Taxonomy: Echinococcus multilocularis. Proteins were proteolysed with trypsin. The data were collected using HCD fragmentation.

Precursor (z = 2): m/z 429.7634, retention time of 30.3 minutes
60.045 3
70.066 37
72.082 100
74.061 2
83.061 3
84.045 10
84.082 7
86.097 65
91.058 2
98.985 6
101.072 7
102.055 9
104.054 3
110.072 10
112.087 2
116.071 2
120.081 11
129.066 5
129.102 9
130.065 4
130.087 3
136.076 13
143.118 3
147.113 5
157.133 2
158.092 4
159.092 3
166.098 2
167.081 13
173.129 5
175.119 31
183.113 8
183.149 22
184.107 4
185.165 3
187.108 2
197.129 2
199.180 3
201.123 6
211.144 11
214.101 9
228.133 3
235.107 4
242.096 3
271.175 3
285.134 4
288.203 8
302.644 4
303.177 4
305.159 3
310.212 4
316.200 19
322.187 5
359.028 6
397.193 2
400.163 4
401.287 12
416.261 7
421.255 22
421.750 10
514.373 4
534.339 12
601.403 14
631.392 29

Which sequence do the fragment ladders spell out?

The precursor is at m/z 429.7634, its charge is 2+, and its neutral mass is 857.512 Da.

We read the y series from the C-terminus, starting from water plus a proton (19.018):
y1 175.119: +156.101 = R
y2 322.187: +147.068 = F
y3 421.255: +99.068 = V
y4 534.339: +113.084 = L/I
y5 631.392: +97.053 = P
Whole peptide (MH+) minus the last y ion: 227.13 = maybe A + R, or L/I + N, or Q + V; order not shown

b ions, from the N-terminus, starting at a proton (1.007):
b 129.066: +128.059 = maybe Q, or A + G; order not shown
b 228.133: +99.067 = V

From these steps alone: <gap 128.059>VPLVFR. Any L could be I.

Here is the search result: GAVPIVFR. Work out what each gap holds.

GA weighs 128.059, for the gap of 128.059.
The whole peptide comes to 857.512 Da, against 857.512 measured.

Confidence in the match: high, 99%
Marked peaks: 175.119 [y1], 322.187 [y2], 421.255 [y3], 534.339 [y4], 631.392 [y5], 316.200 [y5^2], 129.066 [b2], 228.133 [b3], 158.092 [y1-NH3], 305.159 [y2-NH3], 101.072 [a2], 183.149 [int. PI-CO], 197.129 [int. VP], 211.144 [int. PI], 310.212 [int. VPI], 70.066 [Imm-P], 72.082 [Imm-V], 86.097 [Imm-L/I], 112.087 [Imm-R-NH3], 120.081 [Imm-F]